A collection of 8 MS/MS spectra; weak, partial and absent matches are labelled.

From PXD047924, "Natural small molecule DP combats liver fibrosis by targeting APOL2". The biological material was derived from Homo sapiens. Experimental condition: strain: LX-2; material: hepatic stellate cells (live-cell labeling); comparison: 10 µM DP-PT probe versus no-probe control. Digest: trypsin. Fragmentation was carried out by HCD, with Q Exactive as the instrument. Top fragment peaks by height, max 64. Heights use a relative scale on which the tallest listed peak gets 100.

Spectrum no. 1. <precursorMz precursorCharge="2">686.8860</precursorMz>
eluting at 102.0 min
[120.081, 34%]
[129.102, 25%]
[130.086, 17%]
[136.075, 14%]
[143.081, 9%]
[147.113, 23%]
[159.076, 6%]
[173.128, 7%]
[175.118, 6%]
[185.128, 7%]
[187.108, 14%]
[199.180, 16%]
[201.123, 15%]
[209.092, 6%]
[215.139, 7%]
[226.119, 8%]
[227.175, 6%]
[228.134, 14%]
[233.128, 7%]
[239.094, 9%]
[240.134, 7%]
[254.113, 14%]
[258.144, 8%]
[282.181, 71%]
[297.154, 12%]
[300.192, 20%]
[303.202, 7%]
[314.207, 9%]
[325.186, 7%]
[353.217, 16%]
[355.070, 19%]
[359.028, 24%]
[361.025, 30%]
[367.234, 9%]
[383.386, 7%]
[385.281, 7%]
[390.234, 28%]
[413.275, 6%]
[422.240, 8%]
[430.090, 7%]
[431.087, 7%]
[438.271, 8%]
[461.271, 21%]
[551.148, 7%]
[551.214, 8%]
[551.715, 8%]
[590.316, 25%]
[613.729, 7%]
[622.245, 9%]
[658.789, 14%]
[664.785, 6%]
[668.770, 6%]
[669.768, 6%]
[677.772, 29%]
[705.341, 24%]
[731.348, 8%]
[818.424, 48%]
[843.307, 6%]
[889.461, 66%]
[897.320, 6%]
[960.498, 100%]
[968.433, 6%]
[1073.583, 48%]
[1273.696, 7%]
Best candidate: VSILAAIDEASK[+27.9949]K
ID confidence: 90%
PTMs: formylation on K12
Intensity explained: 60%
Bonds covered: 12 of 12
Taxon: Bos taurus
Precursor neutral mass: 1371.757 Da
Peak labels:
129.102	y1-H2O
130.086	y1-NH3
143.081	int AA
147.113	y1
159.076	int AS
173.128	int SI-CO
185.128	int LA
187.108	b2
199.180	int IL-CO
201.123	int SI
227.175	int IL
282.181	b3-H2O
300.192	b3
303.202	y2
314.207	int SIL
385.281	a4
390.234	y3
413.275	b4
461.271	y4
590.316	y5
705.341	y6
818.424	y7
889.461	y8
960.498	y9
1073.583	y10
1273.696	y12

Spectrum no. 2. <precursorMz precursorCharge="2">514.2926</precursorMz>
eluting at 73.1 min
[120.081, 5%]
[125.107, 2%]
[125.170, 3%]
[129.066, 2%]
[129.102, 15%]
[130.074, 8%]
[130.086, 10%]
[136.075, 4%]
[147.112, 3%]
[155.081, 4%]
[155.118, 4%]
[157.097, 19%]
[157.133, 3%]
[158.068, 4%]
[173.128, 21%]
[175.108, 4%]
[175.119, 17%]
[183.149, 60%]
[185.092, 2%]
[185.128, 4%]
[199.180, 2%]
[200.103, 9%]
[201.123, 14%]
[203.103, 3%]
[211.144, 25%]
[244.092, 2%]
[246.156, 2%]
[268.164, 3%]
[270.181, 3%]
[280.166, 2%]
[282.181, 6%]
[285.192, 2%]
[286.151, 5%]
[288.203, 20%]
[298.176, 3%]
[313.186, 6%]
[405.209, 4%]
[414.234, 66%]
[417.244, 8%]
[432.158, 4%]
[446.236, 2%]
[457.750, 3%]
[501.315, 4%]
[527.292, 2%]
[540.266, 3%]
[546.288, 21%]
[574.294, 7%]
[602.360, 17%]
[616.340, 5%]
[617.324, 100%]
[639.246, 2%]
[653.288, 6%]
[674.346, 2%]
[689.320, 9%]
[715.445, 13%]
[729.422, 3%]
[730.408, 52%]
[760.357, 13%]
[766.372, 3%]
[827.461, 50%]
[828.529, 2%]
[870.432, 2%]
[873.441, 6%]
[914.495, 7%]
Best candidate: LSPLAQ[+0.9840]ELR
ID confidence: 99%
PTMs: deamidation on Q6
Intensity explained: 71%
Bonds covered: 8 of 8
Taxon: Bos taurus
Precursor neutral mass: 1026.571 Da
Peak labels:
157.097	int SP-CO
157.133	int LA-CO
173.128	a2
175.119	y1
183.149	int PL-CO
185.092	int SP
185.128	int LA
201.123	b2
211.144	int PL
270.181	a3
280.166	b3-H2O
282.181	int PLA
288.203	y2
298.176	b3
414.234	y7 2+
417.244	y3
457.750	y8 2+
540.266	int PLAQ[+0.9840]E
546.288	y4
617.324	y5
730.408	y6
827.461	y7
914.495	y8

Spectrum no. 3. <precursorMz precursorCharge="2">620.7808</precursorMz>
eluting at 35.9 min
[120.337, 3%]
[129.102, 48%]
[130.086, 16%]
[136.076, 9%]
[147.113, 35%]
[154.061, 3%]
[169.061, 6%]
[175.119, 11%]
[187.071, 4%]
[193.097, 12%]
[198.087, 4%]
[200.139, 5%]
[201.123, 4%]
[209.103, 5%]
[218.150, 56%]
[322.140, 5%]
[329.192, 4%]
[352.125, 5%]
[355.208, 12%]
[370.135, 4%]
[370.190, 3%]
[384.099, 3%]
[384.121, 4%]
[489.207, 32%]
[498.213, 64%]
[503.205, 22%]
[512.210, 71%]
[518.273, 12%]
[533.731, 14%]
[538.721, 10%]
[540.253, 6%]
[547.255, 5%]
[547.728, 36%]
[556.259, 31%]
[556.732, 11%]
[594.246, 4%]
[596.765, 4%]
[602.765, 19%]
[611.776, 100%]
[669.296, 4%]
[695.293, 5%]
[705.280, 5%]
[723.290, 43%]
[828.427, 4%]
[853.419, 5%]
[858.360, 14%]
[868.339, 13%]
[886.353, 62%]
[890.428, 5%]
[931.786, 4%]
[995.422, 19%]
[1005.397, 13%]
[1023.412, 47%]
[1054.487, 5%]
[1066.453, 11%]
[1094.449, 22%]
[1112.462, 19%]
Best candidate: EGGGSLAEYHAK + a sodium ion in place of a proton (+21.982 Da) (site open)
ID confidence: 90%
Taxon: Bos taurus
Precursor neutral mass: 1239.547 Da
Peak labels:
129.102	y1-H2O
130.086	y1-NH3
136.076	imm Y
147.113	y1
169.061	b2-H2O
187.071	b2
200.139	y2-H2O
201.123	y2-NH3
209.103	int HA
218.150	y2
355.208	y3
370.135	b5-H2O
503.205	b10-H2O 2+
512.210	b10 2+
518.273	y4
538.721	b11-H2O 2+
547.255	y11-H2O 2+
547.728	b11 2+
556.259	y11 2+
611.776	prec-H2O 2+
669.296	y5
695.293	a8
705.280	b8-H2O
723.290	b8
853.419	y7
858.360	a9
868.339	b9-H2O
886.353	b9
995.422	a10
1005.397	b10-H2O
1023.412	b10
1054.487	y10
1066.453	a11
1094.449	b11

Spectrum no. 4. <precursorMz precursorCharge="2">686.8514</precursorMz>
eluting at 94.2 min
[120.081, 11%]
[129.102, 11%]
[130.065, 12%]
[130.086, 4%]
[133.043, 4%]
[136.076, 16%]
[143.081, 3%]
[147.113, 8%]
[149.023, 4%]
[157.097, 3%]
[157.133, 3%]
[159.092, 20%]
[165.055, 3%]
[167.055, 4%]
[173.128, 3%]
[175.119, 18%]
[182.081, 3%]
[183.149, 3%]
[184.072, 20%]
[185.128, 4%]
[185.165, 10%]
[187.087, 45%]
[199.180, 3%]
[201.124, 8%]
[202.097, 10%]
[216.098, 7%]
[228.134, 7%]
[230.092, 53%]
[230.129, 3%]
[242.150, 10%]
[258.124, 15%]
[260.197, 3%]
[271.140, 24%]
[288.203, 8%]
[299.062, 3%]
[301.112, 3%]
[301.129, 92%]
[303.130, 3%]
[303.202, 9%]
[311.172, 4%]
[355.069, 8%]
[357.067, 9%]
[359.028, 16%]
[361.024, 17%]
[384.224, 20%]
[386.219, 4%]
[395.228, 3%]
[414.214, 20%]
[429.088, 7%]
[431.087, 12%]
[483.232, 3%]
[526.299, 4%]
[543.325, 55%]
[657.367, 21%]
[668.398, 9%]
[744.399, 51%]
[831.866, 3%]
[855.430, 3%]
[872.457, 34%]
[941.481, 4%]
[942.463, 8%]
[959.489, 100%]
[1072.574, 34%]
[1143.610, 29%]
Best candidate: [+43.0058]-WALSQSNPSALR
ID confidence: 90%
PTMs: carbamylation on the N-terminus
Intensity explained: 63%
Bonds covered: 9 of 11
Taxon: Homo sapiens
Precursor neutral mass: 1371.688 Da
Peak labels:
157.133	int AL-CO
159.092	imm W
173.128	int LS-CO
175.119	y1
185.128	int AL
201.124	int LS
202.097	a1
216.098	int SQ
230.092	b1
288.203	y2
301.129	b2
303.130	int SQS
386.219	a3
414.214	b3
483.232	b4-H2O
526.299	y5-NH3
543.325	y5
657.367	y6
744.399	y7
855.430	y8-NH3
872.457	y8
941.481	y9-H2O
942.463	y9-NH3
959.489	y9
1072.574	y10
1143.610	y11

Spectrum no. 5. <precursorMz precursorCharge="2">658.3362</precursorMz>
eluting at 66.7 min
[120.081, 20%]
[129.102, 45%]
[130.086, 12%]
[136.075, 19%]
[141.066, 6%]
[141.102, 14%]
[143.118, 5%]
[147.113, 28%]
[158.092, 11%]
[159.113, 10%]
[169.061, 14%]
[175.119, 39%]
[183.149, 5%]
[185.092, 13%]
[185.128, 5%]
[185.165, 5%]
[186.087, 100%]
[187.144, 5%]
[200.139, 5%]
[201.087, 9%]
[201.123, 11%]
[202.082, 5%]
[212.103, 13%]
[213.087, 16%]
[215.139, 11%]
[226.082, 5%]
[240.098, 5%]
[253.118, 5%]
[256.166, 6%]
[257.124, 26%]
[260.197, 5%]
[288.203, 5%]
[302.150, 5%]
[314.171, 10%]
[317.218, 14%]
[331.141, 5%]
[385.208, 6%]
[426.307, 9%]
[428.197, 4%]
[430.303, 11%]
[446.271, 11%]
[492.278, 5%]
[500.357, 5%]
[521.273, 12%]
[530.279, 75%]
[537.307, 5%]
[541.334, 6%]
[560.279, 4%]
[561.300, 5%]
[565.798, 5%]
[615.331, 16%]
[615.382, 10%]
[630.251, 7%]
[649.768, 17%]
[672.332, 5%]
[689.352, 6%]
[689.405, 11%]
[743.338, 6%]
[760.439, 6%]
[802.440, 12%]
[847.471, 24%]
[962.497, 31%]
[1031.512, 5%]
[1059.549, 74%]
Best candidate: ANAPDSAC[+57.0215]VIGLK
ID confidence: 99%
PTMs: carbamidomethylation on C8
Intensity explained: 60%
Bonds covered: 10 of 12
Taxon: Homo sapiens
Precursor neutral mass: 1314.658 Da
Peak labels:
129.102	y1-H2O
130.086	y1-NH3
147.113	y1
158.092	a2
169.061	b2-NH3
185.092	int PD-CO
186.087	b2
213.087	int PD
240.098	b3-NH3
257.124	b3
260.197	y2
317.218	y3
331.141	int AC[+57.0215]V
430.303	y4
521.273	y10-H2O 2+
530.279	y10 2+
565.798	y11 2+
630.251	int PDSAC[+57.0215]V
689.405	y6
760.439	y7
847.471	y8
962.497	y9
1059.549	y10

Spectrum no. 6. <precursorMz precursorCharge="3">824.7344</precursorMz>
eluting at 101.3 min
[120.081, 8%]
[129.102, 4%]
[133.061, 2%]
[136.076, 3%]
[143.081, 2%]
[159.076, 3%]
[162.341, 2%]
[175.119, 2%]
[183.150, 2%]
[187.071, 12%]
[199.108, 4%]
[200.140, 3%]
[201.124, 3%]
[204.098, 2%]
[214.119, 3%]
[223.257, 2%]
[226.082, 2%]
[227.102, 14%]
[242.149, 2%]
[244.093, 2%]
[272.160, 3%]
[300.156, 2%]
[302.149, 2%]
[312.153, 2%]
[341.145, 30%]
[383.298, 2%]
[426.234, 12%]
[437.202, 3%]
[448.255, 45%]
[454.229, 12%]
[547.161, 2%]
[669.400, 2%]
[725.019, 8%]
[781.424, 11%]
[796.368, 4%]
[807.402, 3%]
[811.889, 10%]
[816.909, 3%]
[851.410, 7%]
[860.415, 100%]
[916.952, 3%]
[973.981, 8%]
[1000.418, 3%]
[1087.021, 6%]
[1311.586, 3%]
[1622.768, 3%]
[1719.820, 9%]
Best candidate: no confident match
Precursor neutral mass: 2471.181 Da

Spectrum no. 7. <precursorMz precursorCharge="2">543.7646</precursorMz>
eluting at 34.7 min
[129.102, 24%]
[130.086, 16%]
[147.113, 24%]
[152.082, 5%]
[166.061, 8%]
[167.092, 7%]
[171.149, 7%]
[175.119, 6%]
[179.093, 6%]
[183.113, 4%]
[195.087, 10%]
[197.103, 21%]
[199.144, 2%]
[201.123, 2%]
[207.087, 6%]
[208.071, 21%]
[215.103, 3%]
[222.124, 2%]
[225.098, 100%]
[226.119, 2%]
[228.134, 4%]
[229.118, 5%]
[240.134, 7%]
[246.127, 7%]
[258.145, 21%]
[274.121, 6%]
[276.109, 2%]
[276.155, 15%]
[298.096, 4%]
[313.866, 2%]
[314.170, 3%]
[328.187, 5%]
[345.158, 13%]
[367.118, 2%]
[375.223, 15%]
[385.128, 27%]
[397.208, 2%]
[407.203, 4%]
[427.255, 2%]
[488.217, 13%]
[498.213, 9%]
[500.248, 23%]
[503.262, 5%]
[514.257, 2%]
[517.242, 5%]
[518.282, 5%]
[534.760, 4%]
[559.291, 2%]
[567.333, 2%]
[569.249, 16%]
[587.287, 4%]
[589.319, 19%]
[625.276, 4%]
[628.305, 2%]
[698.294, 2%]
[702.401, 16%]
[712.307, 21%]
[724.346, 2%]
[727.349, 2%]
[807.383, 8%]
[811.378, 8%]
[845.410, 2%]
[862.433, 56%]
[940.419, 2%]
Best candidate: SHC[+57.0215]IAE[+14.0157]VEK
ID confidence: 90%
PTMs: carbamidomethylation on C3 and methylation on E6
Intensity explained: 79%
Bonds covered: 8 of 8
Taxon: Bos taurus
Precursor neutral mass: 1085.515 Da
Peak labels:
129.102	y1-H2O
130.086	y1-NH3
147.113	y1
197.103	a2
201.123	int VE-CO
207.087	b2-H2O
215.103	int AE[+14.0157]
225.098	b2
229.118	int VE
246.127	int C[+57.0215]I-CO
258.145	y2-H2O
274.121	int C[+57.0215]I
276.155	y2
298.096	int HC[+57.0215]
314.170	int AE[+14.0157]V
328.187	int IAE[+14.0157]
345.158	int C[+57.0215]IA
367.118	b3-H2O
375.223	y3
385.128	b3
427.255	int IAE[+14.0157]V
488.217	int C[+57.0215]IAE[+14.0157]
498.213	b4
500.248	y8 2+
518.282	y4
534.760	prec-H2O 2+
569.249	b5
589.319	y5
702.401	y6
712.307	b6
811.378	b7
845.410	y7-NH3
862.433	y7
940.419	b8

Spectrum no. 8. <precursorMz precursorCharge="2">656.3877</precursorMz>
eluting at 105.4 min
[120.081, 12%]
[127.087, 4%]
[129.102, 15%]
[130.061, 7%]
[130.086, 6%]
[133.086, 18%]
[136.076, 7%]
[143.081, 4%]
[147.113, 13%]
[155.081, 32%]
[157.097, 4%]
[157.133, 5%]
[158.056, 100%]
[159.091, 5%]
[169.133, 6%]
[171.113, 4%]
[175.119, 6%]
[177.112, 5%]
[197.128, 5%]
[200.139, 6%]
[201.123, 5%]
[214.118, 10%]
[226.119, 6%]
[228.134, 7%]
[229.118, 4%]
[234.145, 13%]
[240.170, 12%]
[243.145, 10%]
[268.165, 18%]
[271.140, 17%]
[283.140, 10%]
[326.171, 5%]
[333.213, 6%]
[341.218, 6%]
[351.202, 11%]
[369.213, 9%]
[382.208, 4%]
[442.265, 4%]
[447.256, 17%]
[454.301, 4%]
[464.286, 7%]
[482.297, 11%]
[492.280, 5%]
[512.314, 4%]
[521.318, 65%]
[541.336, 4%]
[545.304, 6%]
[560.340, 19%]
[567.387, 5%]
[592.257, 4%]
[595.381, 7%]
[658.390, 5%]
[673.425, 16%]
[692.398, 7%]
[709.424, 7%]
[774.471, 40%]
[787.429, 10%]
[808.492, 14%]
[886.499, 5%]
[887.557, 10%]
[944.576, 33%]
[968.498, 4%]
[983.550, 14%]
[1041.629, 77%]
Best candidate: [+43.0058]-NIPGITLLNVSK
ID confidence: 90%
PTMs: carbamylation on the N-terminus
Intensity explained: 71%
Bonds covered: 11 of 11
Taxon: Homo sapiens
Precursor neutral mass: 1310.761 Da
Peak labels:
127.087	int PG-CO
129.102	y1-H2O
130.061	a1
130.086	y1-NH3
147.113	y1
155.081	int PG
158.056	b1
171.113	int GI
200.139	int LN-CO
214.118	int NV
228.134	int LN
234.145	y2
243.145	a2
268.165	int IPG
271.140	b2
333.213	y3
341.218	int LLN
369.213	int PGIT
442.265	int TLLN
447.256	y4
482.297	int PGITL
512.314	y10-H2O 2+
521.318	y10 2+
560.340	y5
595.381	int PGITLL
673.425	y6
774.471	y7
887.557	y8
944.576	y9
1041.629	y10